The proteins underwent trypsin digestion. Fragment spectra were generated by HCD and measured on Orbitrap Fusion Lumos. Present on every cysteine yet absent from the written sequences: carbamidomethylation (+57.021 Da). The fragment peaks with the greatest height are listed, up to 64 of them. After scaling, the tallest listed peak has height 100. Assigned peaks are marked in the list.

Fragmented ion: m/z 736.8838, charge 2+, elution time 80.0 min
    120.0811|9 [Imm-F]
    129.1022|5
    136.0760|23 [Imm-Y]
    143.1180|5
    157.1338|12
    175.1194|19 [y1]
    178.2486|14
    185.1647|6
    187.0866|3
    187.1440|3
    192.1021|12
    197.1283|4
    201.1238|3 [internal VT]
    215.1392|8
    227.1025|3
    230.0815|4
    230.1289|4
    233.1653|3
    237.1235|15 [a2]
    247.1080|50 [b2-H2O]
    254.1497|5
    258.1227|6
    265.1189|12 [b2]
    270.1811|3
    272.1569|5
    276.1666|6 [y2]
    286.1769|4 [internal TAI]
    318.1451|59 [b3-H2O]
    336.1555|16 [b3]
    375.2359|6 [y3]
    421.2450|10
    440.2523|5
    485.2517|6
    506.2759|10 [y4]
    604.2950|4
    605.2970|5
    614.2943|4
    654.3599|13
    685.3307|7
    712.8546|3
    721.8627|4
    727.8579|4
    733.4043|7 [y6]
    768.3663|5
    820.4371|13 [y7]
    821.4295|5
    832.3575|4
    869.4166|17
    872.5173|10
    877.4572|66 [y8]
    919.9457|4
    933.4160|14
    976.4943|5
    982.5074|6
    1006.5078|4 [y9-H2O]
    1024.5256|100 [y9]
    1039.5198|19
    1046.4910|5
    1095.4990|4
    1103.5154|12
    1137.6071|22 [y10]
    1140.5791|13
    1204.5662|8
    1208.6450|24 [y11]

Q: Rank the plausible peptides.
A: YTAIFGSNIMVTR
Certainty: 0.99
Other candidates: none found